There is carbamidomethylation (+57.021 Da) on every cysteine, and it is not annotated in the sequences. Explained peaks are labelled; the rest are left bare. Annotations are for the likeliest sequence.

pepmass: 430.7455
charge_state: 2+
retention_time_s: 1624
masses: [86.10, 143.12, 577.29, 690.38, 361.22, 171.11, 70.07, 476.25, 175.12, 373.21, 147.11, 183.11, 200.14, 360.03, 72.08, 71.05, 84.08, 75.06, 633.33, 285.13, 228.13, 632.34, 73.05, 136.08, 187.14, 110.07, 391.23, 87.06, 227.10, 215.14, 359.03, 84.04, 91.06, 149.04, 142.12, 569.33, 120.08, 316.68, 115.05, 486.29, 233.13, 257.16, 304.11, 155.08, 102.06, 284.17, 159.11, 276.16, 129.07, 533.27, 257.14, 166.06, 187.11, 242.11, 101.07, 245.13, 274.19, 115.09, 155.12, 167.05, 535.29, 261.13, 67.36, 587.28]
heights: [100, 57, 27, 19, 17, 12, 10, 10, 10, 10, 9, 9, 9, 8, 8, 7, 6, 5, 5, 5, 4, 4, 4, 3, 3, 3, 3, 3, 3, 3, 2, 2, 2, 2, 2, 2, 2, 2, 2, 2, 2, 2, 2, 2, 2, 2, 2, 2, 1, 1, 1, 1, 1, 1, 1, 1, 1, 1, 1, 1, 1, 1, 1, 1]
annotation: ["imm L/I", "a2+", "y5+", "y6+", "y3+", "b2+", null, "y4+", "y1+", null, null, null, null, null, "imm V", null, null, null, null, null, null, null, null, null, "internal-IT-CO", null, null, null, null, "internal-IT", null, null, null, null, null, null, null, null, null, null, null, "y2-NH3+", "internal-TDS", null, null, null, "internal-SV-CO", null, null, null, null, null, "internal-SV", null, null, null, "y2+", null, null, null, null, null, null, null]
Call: GIITDSVR
Assignment confidence: 99%
Modifications: none | Theoretical neutral mass: 859.4763 Da | Precursor error: +0.1 ppm | Explained intensity: 64% | Bonds covered: 6 of 7 | Order not fixed by the main ion series: G1-I2
Further peaks fit a co-eluting peptide: GGIM(ox)LPEK [z=2] - b2+ = 115.05, y1+ = 147.11, b3+ = 228.13, y2+ = 276.16, y3+ = 373.21, y4+ = 486.29, y5+ = 633.33

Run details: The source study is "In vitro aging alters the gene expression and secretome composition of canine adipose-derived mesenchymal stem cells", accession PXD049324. organism=Canis lupus familiaris. Sample details: strain: adipose-derived mesenchymal stem cells; material: secretome (conditioned culture medium); health: healthy donor; medium: serum-free DMEM low glucose, 48 h; extract: TCA/deoxycholate protein precipitation, trypsin digest. The proteins were cleaved with trypsin. The data come from Q Exactive Plus.